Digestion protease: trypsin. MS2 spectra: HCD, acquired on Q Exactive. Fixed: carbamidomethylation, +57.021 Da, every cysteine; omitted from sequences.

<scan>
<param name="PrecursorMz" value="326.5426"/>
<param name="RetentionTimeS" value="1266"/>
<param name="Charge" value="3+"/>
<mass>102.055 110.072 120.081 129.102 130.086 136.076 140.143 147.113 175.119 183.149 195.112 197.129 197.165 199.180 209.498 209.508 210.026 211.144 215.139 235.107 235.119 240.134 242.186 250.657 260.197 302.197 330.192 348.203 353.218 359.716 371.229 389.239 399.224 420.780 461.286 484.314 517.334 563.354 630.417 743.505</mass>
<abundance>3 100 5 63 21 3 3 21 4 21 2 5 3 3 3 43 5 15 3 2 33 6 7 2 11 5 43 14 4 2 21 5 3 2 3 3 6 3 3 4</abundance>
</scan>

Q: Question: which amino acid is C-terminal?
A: Residue: lysine (K).

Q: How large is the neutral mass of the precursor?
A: Subtract 1.00728 from the m/z and multiply the result by 3: 976.606 Da.

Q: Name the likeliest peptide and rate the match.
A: {"HPLIKELK": "99%"}

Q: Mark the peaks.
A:
ion	m/z
y1	147.113
y2	260.197
y3	389.239
y4	517.334
y5	630.417
y6	743.505
y7²⁺	420.780
b2	235.119
b3	348.203
b4	461.286
b6²⁺	359.716
y1-H2O	129.102
y1-NH3	130.086
y2-H2O	242.186
y3-H2O	371.229
y4-NH3²⁺	250.657
b3-H2O	330.192
int PL-CO	183.149
int PL	211.144
int LIKE	484.314
E immonium	102.055
H immonium	110.072

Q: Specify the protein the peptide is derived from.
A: HATPase_c domain-containing protein (A0A1I8IB98), residues 690 to 697; it is shared, with other genes numbering 9.

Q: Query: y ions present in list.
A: y1, y2, y3, y4, y5, y6 and y7.

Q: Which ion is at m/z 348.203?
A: What appears at m/z 348.203 is b3, namely the first 3 residues (HPL), charge 1+.

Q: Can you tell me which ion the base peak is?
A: m/z 110.072 represents H immonium, namely the immonium ion of histidine.